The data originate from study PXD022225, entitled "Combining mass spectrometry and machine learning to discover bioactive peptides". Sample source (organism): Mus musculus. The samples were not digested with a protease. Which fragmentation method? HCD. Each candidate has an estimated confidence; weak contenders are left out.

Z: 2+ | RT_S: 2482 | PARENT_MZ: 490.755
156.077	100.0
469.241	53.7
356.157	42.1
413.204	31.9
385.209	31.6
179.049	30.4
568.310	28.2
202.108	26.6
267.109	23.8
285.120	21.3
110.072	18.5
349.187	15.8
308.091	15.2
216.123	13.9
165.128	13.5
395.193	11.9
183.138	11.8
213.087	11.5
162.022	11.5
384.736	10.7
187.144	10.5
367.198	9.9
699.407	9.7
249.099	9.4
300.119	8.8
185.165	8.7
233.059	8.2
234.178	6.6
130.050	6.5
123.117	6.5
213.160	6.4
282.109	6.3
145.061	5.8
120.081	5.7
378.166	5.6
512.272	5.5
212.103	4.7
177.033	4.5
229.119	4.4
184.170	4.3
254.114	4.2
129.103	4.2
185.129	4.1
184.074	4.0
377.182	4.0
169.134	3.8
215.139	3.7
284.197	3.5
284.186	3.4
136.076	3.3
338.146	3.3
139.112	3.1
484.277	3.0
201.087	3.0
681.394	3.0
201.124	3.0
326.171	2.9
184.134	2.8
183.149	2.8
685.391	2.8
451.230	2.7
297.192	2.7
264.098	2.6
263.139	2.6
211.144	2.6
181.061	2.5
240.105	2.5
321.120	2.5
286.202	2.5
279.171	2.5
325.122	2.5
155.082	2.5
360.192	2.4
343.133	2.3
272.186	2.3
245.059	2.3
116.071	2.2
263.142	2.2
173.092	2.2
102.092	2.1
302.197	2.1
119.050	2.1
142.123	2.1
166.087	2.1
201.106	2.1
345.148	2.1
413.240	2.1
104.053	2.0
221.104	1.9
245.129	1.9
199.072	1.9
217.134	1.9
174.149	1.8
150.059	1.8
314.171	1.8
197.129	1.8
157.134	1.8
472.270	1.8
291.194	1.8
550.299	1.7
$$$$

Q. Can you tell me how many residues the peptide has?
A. A total of 9 residues.

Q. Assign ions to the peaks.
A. 156.077 [y1 +H]; 285.120 [y2 +E]; 356.157 [y3 +A]; 469.241 [y4 +I]; 568.310 [y5 +V]; 681.394 [y6 +L]; 199.072 [b2 +[Gln->pyro-Glu]-QS]; 300.119 [b3 +T]; 413.204 [b4 +L]; 512.272 [b5 +V]; 267.109 [y2-18]; 338.146 [y3-18]; 451.230 [y4-18]; 550.299 [y5-18]; 181.061 [b2-18]; 282.109 [b3-18]; 395.193 [b4-18]; 385.209 [a4]; 484.277 [a5]; 157.134 [internal-IA-28]; 173.092 [internal-AE-28]; 185.129 [internal-IA]; 185.165 [internal-LV-28]; 187.144 [internal-TL-28]; 197.129 [internal-TL-18]; 201.087 [internal-AE]; 213.160 [internal-LV]; 215.139 [internal-TL]; 284.197 [internal-VIA]; 314.171 [internal-IAE]; 413.240 [internal-VIAE]; 110.072 [imm H]

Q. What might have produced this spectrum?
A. [Gln->pyro-Glu]-QSTLVIAEH
Confidence in the match: 0.99
Also possible: -

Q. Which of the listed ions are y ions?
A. y1, y2, y3, y4, y5 and y6.

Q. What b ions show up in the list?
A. b2, b3, b4 and b5.

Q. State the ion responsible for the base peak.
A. The peak at m/z 156.077 is assigned to y1, which represents the last residue (H), charge 1+.